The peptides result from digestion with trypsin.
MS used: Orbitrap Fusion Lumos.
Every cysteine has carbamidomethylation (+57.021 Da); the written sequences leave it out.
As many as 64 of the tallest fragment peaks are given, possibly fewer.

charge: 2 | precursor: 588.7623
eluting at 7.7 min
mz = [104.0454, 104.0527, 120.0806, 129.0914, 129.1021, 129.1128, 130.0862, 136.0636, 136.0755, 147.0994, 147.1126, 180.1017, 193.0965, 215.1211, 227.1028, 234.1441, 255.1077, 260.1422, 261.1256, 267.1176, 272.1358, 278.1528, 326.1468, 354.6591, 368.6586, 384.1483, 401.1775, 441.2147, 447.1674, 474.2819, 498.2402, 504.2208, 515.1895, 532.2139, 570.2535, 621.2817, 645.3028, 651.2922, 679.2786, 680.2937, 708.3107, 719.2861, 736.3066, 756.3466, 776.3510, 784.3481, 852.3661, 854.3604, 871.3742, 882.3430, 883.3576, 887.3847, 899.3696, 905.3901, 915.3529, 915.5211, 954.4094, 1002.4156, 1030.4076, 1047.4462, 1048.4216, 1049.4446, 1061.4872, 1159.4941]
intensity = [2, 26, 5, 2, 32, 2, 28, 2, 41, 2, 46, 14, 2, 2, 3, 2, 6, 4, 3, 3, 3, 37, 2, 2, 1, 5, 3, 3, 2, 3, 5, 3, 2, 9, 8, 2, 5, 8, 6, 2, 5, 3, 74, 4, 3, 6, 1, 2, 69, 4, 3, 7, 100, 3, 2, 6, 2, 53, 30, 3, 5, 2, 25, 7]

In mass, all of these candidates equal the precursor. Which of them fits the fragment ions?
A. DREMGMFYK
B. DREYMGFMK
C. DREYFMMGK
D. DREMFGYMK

Answer: D, DREMFGYMK.

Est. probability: 99%
Peak identities: 104.0527 is imm M, 120.0806 is imm F, 129.1021 is y1-H2O, 129.1128 is imm R, 130.0862 is y1-NH3, 136.0755 is imm Y, 147.1126 is y1, 255.1077 is b2-NH3, 260.1422 is y2-H2O, 261.1256 is y2-NH3, 272.1358 is b2, 278.1528 is y2, 368.6586 is b6 2+, 384.1483 is b3-NH3, 401.1775 is b3, 441.2147 is y3, 498.2402 is y4, 504.2208 is a4, 515.1895 is b4-NH3, 532.2139 is b4, 645.3028 is y5, 651.2922 is a5, 679.2786 is b5, 708.3107 is a6, 719.2861 is b6-NH3, 736.3066 is b6, 776.3510 is y6, 871.3742 is a7, 882.3430 is b7-NH3, 887.3847 is y7-H2O, 899.3696 is b7, 905.3901 is y7, 1002.4156 is a8, 1030.4076 is b8, 1061.4872 is y8